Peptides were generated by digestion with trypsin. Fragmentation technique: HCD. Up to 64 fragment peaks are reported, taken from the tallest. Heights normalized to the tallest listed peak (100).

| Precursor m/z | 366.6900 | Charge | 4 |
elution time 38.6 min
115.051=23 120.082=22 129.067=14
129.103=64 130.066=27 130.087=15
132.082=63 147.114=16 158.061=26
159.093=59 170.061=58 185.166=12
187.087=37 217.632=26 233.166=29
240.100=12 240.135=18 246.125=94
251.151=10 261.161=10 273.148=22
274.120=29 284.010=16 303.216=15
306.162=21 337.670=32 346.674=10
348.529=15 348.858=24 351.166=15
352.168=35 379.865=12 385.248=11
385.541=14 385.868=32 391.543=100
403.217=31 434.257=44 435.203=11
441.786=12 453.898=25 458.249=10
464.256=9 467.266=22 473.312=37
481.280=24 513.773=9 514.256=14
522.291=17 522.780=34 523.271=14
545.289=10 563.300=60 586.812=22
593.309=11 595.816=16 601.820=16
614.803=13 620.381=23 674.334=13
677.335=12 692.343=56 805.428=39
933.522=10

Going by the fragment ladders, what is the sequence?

The precursor ion (m/z 366.6900, charge 4+) has a neutral mass of 1462.731 Da.

y series | from C-terminus | start H2O + H+ (19.018):
y1 147.114: +128.096 = K
y2 303.216: +156.102 = R
y3 434.257: +131.041 = M
y4 563.300: +129.043 = E
y5 692.343: +129.043 = E
y6 805.428: +113.085 = L/I
y7 933.522: +128.094 = K
Going from the last y ion to the whole peptide (MH+): 530.22 = residues left unassigned

The steps fix [530.22]KLEEMRK, where a mass stands for residues that they leave open. Read L as L or I.

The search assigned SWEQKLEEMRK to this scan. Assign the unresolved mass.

530.22 Da is SWEQ, whose residues add up to 530.213.
The whole peptide comes to 1462.724 Da, against 1462.731 measured.

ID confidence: confident
Matched peaks: y1-H2O at 129.103; y1-NH3 at 130.087; y1 at 147.114; imm. W at 159.093; y3(2+) at 217.632; a2 at 246.125; y4-H2O(2+) at 273.148; b2 at 274.120; y2 at 303.216; y5-H2O(2+) at 337.670; y5(2+) at 346.674; y6(2+) at 403.217; y3 at 434.257; y7(2+) at 467.266; y8-H2O(2+) at 522.291; y8-NH3(2+) at 522.780; y4-H2O at 545.289; y4 at 563.300; y9-H2O(2+) at 586.812; y9(2+) at 595.816; y5-H2O at 674.334; y5 at 692.343; y6 at 805.428; y7 at 933.522